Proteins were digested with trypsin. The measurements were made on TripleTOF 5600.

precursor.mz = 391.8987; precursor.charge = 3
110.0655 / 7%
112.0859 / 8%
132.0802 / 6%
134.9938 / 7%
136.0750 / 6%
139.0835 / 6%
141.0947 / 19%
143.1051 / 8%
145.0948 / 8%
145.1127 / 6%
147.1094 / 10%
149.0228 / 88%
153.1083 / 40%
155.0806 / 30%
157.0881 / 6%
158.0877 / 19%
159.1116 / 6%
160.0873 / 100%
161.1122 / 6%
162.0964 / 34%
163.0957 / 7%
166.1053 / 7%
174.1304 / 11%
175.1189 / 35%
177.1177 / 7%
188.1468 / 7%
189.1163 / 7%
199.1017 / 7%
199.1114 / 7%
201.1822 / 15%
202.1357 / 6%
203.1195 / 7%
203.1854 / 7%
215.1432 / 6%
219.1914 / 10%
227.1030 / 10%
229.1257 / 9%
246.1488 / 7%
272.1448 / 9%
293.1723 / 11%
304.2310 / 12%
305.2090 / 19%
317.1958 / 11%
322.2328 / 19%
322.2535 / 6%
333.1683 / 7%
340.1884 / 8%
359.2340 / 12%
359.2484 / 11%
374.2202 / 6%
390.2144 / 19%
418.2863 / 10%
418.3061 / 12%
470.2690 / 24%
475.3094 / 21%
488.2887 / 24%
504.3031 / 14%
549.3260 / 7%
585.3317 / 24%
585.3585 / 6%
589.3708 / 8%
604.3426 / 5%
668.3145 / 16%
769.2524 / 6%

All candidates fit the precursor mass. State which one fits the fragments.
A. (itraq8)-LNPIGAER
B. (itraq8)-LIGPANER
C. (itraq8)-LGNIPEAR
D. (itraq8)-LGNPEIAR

D
How many b and y ions match? 1 for A, 1 for B, 5 for C and 7 for D.

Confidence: 98%
Marked peaks: immonium R-NH3 (112.09); y(1) (175.12); y(2)-NH3 (229.13); y(5)^2 (293.17); y(3) (359.23); y(4)-H2O (470.27); b(2) (475.31); y(4) (488.29); y(5) (585.33); b(3) (589.37)